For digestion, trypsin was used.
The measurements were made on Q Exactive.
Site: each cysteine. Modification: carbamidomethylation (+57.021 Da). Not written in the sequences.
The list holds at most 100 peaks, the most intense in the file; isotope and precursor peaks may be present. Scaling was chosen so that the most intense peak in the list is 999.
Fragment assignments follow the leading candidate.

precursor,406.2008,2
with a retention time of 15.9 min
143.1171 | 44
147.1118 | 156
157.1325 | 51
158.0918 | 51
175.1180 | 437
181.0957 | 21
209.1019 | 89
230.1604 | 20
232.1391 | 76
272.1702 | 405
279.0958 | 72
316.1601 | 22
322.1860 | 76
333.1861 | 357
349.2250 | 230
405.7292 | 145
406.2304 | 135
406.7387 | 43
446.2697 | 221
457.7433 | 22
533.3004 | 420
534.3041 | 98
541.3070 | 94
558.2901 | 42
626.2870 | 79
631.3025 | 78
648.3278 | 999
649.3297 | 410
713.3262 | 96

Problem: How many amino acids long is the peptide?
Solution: It contains 7 residues.

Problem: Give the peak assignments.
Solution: 175.1180 y1, 232.1391 y2, 333.1861 y3, 446.2697 y4, 533.3004 y5, 648.3278 y6, 279.0958 b2, 158.0918 y1-NH3, 316.1601 y3-NH3, 631.3025 y6-NH3, 534.3041 y5 13C, 649.3297 y6 13C

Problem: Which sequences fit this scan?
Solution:
1. YDSITGR, firm

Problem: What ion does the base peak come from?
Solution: m/z 648.3278, ion y6, the last 6 residues (DSITGR), charge 1+.

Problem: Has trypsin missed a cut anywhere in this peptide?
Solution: The peptide contains none.

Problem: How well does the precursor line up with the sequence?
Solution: Computed m/z 406.2009, giving -0.2 ppm error.

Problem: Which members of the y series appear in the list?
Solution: y1, y2, y3, y4, y5 and y6.